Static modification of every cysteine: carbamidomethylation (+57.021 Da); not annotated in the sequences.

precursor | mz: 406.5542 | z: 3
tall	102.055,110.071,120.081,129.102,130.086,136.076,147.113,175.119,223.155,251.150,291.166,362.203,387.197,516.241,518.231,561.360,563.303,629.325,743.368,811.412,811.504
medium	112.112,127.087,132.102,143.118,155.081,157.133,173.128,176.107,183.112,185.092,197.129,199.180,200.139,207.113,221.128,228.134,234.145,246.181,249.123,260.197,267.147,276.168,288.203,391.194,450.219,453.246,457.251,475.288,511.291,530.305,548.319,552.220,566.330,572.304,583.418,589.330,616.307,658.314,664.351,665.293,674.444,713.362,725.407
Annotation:
y1 +K 147.113
y2 +S 234.145
y3 +G 291.166
y4 +A 362.203
y5 +L 475.288
y6 +N 589.330
b3 +RTE 387.197
b4 +E 516.241
b5 +L 629.325
b6 +N 743.368
y1-H2O 129.102
y1-NH3 130.086
y6-NH3 572.304
imm E 102.055
Candidate sequences: {"RTEELNLAGSK": "99%"}
Formula: C50H88N16O19
Theoretical neutral mass: 1216.6412 Da
Precursor mass error: -0.3 ppm
Matched intensity: 39%
Bond coverage: 8 of 10
Order not fixed by the main ion series: R1-E3

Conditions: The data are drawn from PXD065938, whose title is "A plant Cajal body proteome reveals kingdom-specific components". Sample origin: Nicotiana benthamiana. Conditions of this sample: material: leaf nuclear fractions and isolated Cajal bodies; extract: fluorescence-activated sorted nuclei and particles, crosslink reversed; method: label-free, Orbitrap Exploris 480, top20 HCD; pooled peak list. The protease used was trypsin. Multiply charged fragments may be listed at their singly charged m/z, since the data were charge-deconvoluted.